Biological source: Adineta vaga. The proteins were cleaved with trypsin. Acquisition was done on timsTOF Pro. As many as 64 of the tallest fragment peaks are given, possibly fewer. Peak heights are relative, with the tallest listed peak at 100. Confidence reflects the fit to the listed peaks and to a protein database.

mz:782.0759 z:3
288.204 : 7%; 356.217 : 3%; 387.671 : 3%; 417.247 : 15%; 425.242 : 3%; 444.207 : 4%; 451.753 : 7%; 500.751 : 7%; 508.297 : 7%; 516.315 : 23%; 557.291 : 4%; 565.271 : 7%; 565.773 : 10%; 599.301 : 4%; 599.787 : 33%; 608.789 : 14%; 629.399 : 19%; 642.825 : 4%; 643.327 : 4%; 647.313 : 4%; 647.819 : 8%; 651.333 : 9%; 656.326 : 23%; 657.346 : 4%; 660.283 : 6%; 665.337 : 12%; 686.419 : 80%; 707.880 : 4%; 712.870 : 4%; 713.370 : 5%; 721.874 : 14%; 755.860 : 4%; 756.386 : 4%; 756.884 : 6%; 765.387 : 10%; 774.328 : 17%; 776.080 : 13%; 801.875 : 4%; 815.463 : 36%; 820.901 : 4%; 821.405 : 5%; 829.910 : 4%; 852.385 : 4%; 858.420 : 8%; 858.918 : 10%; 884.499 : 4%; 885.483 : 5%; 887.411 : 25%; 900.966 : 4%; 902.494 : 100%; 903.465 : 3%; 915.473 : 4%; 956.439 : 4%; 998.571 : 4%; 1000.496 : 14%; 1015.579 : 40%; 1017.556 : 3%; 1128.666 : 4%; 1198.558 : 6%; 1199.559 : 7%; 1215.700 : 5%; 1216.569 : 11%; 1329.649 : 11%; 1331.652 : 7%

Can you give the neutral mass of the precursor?
(m/z − 1.00728) × 3 = 2343.206 Da.

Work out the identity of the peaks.
288.204 -> y_2, 417.247 -> y_3, 516.315 -> y_4, 629.399 -> y_5, 686.419 -> y_6, 815.463 -> y_7, 902.494 -> y_8, 451.753 -> y_8++, 1015.579 -> y_9, 508.297 -> y_9++, 1128.666 -> y_10, 1215.700 -> y_11, 660.283 -> b_6, 774.328 -> b_7, 387.671 -> b_7++, 887.411 -> b_8, 444.207 -> b_8++, 1000.496 -> b_9, 500.751 -> b_9++, 565.271 -> b_10++, 1216.569 -> b_11, 608.789 -> b_11++, 1329.649 -> b_12, 665.337 -> b_12++, 721.874 -> b_13++, 765.387 -> b_14++, 829.910 -> b_15++, 858.420 -> b_16++, 1198.558 -> b_11-H2O, 599.787 -> b_11-H2O++, 656.326 -> b_12-H2O++, 712.870 -> b_13-H2O++, 756.386 -> b_14-H2O++, 820.901 -> b_15-H2O++, 821.405 -> b_15-NH3++, 776.080 -> parent-H2O+++, 356.217 -> int. IIE, 713.370 -> b_13-H2O++ 13C, 756.884 -> b_14-H2O++ 13C, 858.918 -> b_16++ 13C, 1199.559 -> b_11-H2O 13C

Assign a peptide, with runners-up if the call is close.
{"DKETGENIIESLLSEGLVELR": "99%"}

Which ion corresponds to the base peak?
m/z 902.494, ion y_8, the last 8 residues (SEGLVELR), charge 1+.

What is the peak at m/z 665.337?
m/z 665.337 = b_12++; the first 12 residues (DKETGENIIESL), charge 2+.

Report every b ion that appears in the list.
b6, b7, b8, b9, b10, b11, b12, b13, b14, b15 and b16.